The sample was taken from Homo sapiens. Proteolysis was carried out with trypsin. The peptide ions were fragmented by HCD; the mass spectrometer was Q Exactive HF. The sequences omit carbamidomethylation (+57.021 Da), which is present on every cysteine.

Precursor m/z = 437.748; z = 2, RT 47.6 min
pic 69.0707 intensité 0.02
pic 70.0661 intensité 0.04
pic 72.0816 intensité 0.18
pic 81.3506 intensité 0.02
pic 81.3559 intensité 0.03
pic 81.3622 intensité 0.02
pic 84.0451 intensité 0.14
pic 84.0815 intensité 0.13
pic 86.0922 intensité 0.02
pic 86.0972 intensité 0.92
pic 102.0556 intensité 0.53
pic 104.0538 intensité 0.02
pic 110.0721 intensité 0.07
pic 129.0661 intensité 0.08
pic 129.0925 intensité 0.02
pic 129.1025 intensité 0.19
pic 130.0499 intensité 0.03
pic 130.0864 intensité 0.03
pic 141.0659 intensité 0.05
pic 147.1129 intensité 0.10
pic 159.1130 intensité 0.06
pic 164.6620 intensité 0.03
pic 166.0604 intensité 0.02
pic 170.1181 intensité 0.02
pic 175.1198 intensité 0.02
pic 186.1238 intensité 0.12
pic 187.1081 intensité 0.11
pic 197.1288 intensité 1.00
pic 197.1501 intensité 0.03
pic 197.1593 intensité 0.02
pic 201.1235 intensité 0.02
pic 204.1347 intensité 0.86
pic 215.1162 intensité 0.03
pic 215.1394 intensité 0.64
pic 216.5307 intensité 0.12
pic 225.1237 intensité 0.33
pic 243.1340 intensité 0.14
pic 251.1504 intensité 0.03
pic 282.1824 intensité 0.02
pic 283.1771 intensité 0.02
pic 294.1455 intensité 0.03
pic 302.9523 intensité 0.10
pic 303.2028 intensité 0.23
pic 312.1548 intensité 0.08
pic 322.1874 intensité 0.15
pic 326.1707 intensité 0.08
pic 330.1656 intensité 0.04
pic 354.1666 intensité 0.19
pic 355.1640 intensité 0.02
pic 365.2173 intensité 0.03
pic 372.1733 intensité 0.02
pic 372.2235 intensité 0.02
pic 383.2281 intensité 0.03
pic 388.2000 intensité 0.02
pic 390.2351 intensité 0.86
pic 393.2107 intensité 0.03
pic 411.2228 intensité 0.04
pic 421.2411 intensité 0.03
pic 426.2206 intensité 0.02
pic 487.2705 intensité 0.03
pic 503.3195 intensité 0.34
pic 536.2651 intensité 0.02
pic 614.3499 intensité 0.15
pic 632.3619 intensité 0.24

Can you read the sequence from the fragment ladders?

The precursor at m/z 437.748, charge 2+, has a neutral mass of 873.481 Da.

We read the y series from the C-terminus, starting from water plus a proton (19.018):
y1 147.1129: +128.0951 = K
y2 204.1347: +57.0218 = G
y3 303.2028: +99.0681 = V
y4 390.2351: +87.0323 = S
y5 503.3195: +113.0844 = L/I
y6 632.3619: +129.0424 = E
Difference between MH+ and the last y ion: 242.13 = a gap that could be E + L/I, or K + N

b ions read from the N-terminal end; the starting point is a proton (1.007):
b2 243.1340: +242.1267 = a gap that could be E + L/I, or K + N
b3 372.1733: +129.0393 = E

Sequence with mass gaps: [gap 242.1267]ELSVGK. I and L are not distinguished.

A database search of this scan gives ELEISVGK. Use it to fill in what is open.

Gap 242.1267 -> EL (242.127)
The peptide's calculated mass is 873.481 Da.

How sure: near certain, 99%
Marked peaks: [(72.0816, "V immonium"), (84.0451, "E-H2O immonium"), (84.0815, "K-NH3 immonium"), (86.0972, "L/I immonium"), (102.0556, "a1"), (129.1025, "y1-H2O"), (130.0864, "y1-NH3"), (147.1129, "y1"), (186.1238, "y2-H2O"), (187.1081, "y2-NH3"), (201.1235, "int(IS)"), (204.1347, "y2"), (215.1394, "a2"), (225.1237, "b2-H2O"), (243.1340, "b2"), (303.2028, "y3"), (312.1548, "int(EIS-H2O)"), (330.1656, "int(EIS)"), (354.1666, "b3-H2O"), (372.1733, "b3"), (372.2235, "y4-H2O"), (390.2351, "y4"), (503.3195, "y5"), (614.3499, "y6-H2O"), (632.3619, "y6")]